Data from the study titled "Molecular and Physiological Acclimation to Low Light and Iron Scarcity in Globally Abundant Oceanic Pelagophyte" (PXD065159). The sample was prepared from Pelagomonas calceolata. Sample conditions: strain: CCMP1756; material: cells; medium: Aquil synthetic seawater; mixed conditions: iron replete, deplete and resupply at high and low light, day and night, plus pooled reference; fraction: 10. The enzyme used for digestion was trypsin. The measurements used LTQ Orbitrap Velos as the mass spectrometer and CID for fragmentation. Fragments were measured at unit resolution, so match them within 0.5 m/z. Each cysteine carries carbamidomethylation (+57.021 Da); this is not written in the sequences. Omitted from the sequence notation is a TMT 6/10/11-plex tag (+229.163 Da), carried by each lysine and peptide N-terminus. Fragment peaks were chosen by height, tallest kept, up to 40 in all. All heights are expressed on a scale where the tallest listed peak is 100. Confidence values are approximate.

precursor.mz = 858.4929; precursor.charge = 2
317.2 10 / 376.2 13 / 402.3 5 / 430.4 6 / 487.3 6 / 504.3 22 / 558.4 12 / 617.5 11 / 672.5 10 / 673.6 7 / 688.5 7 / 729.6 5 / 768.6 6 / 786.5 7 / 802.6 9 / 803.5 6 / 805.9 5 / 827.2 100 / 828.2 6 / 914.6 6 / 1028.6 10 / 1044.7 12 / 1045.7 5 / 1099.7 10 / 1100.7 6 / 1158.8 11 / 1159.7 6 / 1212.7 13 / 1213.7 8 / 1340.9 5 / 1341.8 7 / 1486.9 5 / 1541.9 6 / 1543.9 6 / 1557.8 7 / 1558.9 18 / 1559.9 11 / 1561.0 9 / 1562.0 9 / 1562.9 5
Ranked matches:
1. SIQNGGQNAIQK	0.99
Mods: only the fixed ones; Elemental formula: C67[13C]8H128N20[15N]2O23; Matched intensity: 53%; Protein match: Uncharacterized protein (PECAL_2P26630, A0A8J2SLY5); Protein positions: 162-173; Protein's organism: Pelagomonas calceolata; Precursor neutral mass: 1714.971 Da; Residues the ladder does not order: none
Marked peaks: 317.2 is b1; 376.2 is y1; 402.3 is a2; 430.4 is b2; 487.3 is y2-NH3; 504.3 is y2; 558.4 is b3; 617.5 is y3; 672.5 is b4; 688.5 is y4; 729.6 is b5; 768.6 is b6-H2O; 786.5 is b6; 802.6 is y5; 803.5 is y5 M+1; 914.6 is b7; 1028.6 is b8; 1044.7 is y8; 1045.7 is y8 M+1; 1099.7 is b9; 1100.7 is b9 M+1; 1158.8 is y9; 1159.7 is y9 M+1; 1212.7 is b10; 1213.7 is b10 M+1; 1340.9 is b11